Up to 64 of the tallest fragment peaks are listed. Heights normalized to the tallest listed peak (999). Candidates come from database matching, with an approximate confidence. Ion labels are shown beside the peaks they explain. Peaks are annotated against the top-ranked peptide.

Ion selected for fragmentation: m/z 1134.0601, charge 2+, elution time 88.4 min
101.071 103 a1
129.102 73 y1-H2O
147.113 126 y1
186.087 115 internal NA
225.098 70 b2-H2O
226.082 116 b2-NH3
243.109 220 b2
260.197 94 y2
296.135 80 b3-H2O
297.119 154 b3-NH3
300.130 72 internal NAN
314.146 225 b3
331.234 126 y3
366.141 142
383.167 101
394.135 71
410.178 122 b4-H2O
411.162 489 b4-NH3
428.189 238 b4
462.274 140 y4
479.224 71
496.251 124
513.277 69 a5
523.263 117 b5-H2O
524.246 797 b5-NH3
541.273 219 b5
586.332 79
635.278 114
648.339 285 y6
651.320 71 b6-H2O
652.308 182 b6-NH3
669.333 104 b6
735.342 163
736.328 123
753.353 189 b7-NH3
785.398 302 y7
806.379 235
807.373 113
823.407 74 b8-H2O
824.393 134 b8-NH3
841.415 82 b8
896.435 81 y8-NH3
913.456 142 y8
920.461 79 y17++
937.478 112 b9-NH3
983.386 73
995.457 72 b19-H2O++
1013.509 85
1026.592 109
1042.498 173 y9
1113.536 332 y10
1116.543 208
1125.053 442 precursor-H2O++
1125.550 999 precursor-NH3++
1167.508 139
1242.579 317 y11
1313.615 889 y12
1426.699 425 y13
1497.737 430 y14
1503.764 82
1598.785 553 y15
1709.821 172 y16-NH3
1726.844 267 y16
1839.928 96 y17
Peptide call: QNANLQTAIAEAEQHGEMALK, probability 0.99
Chemical formula: C94H155N29O34S
Calculated mass: 2266.1012 Da
Precursor error: +2.0 ppm
Backbone bonds with an ion: 18 of 20
Species: Homo sapiens

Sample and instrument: The sample material stems from Homo sapiens. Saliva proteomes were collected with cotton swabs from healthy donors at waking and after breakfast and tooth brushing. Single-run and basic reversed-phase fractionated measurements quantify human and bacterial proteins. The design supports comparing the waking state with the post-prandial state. Proteolytic enzyme: trypsin. MS2 fragmentation method: HCD.